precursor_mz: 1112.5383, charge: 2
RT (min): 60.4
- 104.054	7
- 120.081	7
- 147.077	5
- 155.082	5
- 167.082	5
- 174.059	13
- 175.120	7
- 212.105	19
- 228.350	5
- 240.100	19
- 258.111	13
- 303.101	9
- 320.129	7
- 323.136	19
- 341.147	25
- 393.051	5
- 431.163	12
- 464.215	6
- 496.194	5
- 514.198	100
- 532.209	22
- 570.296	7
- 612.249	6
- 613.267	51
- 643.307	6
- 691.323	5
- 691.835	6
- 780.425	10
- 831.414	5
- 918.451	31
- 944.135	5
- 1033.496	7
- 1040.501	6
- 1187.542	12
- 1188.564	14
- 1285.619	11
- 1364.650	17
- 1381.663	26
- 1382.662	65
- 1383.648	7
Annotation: y1 at 175.120, y4 at 570.296, y6 at 831.414, y7 at 918.451, y10 at 1187.542, y12 at 1381.663, y12^2+ at 691.323, b1 at 174.059, b2 at 303.101, b3 at 431.163, b4 at 532.209, y12-17 at 1364.650, b4-18 at 514.198, b5-18 at 613.267, internal PG at 155.082, internal EQ-18 at 240.100, internal EQ at 258.111, internal PPGPD at 464.215, imm M at 104.054, imm F at 120.081
Rank 1: (ac)-MEQTVLVPPGPDSFNFFTR - 90%
Calculated monoisotopic mass: 2223.0670 Da | Mass error: -2.2 ppm | Bond coverage: 10 of 18 | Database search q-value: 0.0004 | Source protein: Sodium channel protein type 1 subunit alpha (Scn1a, A2APX8) | Position in protein: 1-19 | Species: Mus musculus | Order not shown by the fragments: V5-V7, G10-D12, F14-N15, F16-T18

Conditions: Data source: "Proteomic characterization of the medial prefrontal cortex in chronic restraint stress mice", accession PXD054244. Organism: Mus musculus. Proteins were cut into peptides with trypsin. Tandem mass spectra were obtained on Orbitrap Fusion Lumos.